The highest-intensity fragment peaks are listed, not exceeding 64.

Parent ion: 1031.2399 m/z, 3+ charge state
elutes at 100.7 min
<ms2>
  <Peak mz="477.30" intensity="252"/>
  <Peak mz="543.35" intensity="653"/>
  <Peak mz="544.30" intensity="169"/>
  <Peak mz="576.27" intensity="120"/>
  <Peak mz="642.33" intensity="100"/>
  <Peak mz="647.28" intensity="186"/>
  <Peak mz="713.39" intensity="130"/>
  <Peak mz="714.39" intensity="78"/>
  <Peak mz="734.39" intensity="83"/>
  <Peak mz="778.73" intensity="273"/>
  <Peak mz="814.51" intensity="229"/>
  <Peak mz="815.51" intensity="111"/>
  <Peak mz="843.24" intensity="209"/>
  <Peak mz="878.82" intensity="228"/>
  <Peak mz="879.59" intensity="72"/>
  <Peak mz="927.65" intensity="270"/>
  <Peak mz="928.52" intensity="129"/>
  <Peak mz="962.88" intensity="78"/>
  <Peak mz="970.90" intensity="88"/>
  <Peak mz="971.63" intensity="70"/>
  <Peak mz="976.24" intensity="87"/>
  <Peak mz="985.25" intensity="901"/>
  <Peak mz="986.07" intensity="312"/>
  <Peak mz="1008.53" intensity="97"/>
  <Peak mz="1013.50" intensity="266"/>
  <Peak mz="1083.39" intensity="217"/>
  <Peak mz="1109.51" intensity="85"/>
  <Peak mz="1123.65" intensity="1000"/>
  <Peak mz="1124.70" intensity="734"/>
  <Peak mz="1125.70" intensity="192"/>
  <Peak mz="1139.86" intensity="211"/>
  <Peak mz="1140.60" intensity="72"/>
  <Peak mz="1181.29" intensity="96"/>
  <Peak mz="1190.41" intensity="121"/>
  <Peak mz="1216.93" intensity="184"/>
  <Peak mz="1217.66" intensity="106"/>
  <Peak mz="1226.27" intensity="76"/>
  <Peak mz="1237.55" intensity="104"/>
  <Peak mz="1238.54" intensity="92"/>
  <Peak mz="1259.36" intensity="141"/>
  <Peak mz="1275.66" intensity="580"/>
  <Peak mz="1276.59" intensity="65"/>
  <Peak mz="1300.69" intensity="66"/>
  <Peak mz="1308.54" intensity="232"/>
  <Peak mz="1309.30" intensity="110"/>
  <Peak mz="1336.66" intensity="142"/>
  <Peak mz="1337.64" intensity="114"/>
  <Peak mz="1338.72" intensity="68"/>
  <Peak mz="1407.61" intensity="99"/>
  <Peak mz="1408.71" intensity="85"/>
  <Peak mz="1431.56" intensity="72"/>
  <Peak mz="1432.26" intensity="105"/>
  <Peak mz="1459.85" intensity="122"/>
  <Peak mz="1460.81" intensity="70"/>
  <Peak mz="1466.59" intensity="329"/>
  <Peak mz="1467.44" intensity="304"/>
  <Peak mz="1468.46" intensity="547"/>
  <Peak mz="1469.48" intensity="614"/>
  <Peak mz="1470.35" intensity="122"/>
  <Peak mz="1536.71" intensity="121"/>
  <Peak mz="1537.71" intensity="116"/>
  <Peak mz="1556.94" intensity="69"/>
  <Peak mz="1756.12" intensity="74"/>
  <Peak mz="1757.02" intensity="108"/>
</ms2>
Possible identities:
- (tmtpro)-GDVASC(cam)NTQVAEK(tmtpro)PVLTAVPGITR (confident)
Modified residues: a TMTpro tag on the N-terminus, carbamidomethylation on C6 and a TMTpro tag on K13 | Calculated mass: 3090.6993 Da | Error: -0.5 ppm | Intensity explained: 65% | Bond coverage: 16 of 23 | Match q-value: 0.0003 | From protein: Zinc finger CCCH domain-containing protein 11A (ZC3H11A, O75152) | Location: 583-606
Annotation: y5 = 543.35; y6 +V = 642.33; y7 +A = 713.39; y8 +T = 814.51; y9 +L = 927.65; y11 +PV = 1123.65; y12++ +K(tmtpro) = 778.73; y13++ +E = 843.24; y14 +A = 1756.12; y14++ = 878.82; y22++ = 1308.54; b2 +(tmtpro)-GD = 477.30; b3 +V = 576.27; b4 +A = 647.28; b5 +S = 734.39; b7 +C(cam)N = 1008.53; b8 +T = 1109.51; b9 +Q = 1237.55; b10 +V = 1336.66; b11 +A = 1407.61; b12 +E = 1536.71; b13++ +K(tmtpro) = 985.25; b15++ +PV = 1083.39; b16++ +L = 1139.86; b17++ +T = 1190.41; b19++ +AV = 1275.66; b13-H2O++ = 976.24; b17-H2O++ = 1181.29; y5 isotope = 544.30; y7 isotope = 714.39; y8 isotope = 815.51; y9 isotope = 928.52; y11 isotope = 1124.70; b9 isotope = 1238.54; b10 isotope = 1337.64; b12 isotope = 1537.71

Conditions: The sample under study is from Homo sapiens. Conditions of this sample: strain: HEK293; material: streptavidin pulldown of cell lysate; extract: biotinylated proteins (BASU proximity labelling, streptavidin enrichment); mixed conditions: ZIKV sfRNA-BoxB or control RNA motif, Zika virus or mock infection. Proteins were digested with trypsin. Measured on Q Exactive HF (CID). Fragment m/z values are accurate only to about 0.5.